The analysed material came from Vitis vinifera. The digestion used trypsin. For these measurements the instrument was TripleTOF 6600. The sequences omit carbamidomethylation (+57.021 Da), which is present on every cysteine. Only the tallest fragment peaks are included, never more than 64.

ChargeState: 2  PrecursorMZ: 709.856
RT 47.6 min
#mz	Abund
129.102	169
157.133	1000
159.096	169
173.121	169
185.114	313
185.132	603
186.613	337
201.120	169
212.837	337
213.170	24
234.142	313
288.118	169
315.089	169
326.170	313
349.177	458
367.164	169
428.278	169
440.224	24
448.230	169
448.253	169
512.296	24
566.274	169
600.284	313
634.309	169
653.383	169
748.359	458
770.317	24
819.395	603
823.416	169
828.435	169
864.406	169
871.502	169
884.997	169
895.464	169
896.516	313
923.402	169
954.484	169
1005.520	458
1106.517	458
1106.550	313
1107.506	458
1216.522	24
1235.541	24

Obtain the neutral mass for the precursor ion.
The m/z less the proton mass (1.00728), all multiplied by 2, is 1417.697 Da.

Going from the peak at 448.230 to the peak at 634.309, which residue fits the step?
The two peaks differ by 186.079; this matches tryptophan (W), residue mass 186.079.

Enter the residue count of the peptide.
The peptide is 12 residues long.

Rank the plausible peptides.
#1 ALQTWANWVDSK: 0.99

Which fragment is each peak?
129.10 y1-H2O, 157.13 a2, 185.13 b2, 234.14 y2, 349.18 y3, 448.23 y4, 634.31 y5, 748.36 y6, 819.40 y7, 1106.52 y9, 1107.51 y9 M+1, 1216.52 y10-H2O

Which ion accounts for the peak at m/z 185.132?
The peak at m/z 185.132 is b2: the first 2 residues (AL), charge 1+.

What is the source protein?
Protein trichome birefringence-like 43 (TBL43_7, A0A438DC20), residues 124 to 135.